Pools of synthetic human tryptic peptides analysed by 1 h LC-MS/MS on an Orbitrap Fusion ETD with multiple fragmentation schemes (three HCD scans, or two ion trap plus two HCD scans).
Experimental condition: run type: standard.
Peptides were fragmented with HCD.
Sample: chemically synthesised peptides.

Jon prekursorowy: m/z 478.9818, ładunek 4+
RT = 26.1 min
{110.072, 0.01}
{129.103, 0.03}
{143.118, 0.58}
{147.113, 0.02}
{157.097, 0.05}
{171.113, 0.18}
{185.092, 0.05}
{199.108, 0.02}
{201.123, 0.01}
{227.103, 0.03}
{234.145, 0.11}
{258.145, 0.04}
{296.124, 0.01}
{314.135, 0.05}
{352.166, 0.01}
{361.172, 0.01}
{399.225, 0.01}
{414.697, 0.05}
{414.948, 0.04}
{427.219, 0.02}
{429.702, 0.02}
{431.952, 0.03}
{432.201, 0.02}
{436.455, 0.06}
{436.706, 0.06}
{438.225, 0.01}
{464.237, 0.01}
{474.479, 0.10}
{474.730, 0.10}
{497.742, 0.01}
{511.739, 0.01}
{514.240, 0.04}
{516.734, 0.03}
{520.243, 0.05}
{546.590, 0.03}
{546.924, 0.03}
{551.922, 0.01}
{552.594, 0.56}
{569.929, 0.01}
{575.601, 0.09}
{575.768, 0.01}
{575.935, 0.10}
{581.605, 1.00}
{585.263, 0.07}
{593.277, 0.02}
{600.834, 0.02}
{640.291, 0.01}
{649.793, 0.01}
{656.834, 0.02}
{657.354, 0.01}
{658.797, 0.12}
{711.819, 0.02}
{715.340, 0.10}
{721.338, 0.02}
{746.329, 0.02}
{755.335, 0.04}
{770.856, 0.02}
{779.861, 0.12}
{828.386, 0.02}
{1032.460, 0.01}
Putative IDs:
#1 GISPEIFHSSHQETESK: 99%
Formula: C82H125N23O30
Precursor mass error: +1.0 ppm
Backbone bonds with an ion: 13 of 16
Observed mass: 1911.898 Da
Residues whose order the peaks leave open: G1-I2, T14-E15
Explained peaks: 110.07 = imm. H, 129.10 = y1-H2O, 143.12 = a2, 147.11 = y1, 157.10 = internal SP-CO, 171.11 = b2, 185.09 = internal SP, 199.11 = internal PE-CO, 201.12 = internal IS, 227.10 = internal PE, 234.15 = y2, 258.15 = b3, 296.12 = internal SPE-H2O, 314.14 = internal SPE, 352.17 = y6-H2O(2+), 361.17 = y6(2+), 414.70 = y14(4+), 414.95 = y14(4+)+i, 427.22 = internal ISPE, 429.70 = y7(2+), 436.46 = y15(4+), 436.71 = y15(4+)+i, 464.24 = y4, 474.48 = prec-H2O(4+), 474.73 = prec-NH3(4+), 516.73 = y9(2+), 520.24 = y13(3+), 552.59 = y14(3+), 581.61 = y15(3+), 585.26 = y10(2+), 593.28 = y5, 649.79 = y11-H2O(2+), 658.80 = y11(2+), 715.34 = y12(2+), 721.34 = y6, 770.86 = y13-H2O(2+), 779.86 = y13(2+), 828.39 = y14(2+), 1032.46 = y9